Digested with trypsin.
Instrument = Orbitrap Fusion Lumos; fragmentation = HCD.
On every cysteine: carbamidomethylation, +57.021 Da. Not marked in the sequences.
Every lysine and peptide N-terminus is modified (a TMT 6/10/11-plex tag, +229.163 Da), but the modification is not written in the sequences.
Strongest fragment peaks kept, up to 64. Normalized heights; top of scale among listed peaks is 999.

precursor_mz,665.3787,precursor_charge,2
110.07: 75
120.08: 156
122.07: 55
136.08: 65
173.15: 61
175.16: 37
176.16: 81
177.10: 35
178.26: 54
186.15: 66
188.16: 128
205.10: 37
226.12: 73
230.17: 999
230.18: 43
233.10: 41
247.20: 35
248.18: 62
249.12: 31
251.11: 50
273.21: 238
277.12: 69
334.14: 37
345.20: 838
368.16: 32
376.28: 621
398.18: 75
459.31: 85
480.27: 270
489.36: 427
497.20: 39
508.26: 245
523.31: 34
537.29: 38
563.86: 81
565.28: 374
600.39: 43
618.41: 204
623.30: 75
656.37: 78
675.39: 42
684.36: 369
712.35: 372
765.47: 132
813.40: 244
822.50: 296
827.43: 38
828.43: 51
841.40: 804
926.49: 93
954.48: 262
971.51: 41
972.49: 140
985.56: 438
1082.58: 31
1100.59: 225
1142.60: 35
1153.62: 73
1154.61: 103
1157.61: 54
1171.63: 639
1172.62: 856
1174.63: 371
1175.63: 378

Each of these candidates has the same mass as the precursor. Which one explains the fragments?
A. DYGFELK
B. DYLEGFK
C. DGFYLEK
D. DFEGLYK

A = DYGFELK.

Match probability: 99%
Peaks accounted for: [(230.17, "tag ion"), (345.20, "b1"), (841.40, "b5"), (376.28, "y1"), (985.56, "y6"), (489.36, "y2"), (565.28, "b3"), (712.35, "b4"), (684.36, "a4"), (822.50, "y5"), (480.27, "a2"), (954.48, "b6"), (508.26, "b2"), (813.40, "a5"), (618.41, "y3"), (120.08, "immonium F"), (765.47, "y4"), (926.49, "a6"), (656.37, "precursor-H2O²⁺"), (277.12, "int FE"), (136.08, "immonium Y"), (600.39, "y3-H2O"), (497.20, "int YGFE"), (537.29, "a3"), (334.14, "int GFE"), (205.10, "int GF"), (177.10, "int GF-CO"), (368.16, "int YGF"), (249.12, "int FE-CO")]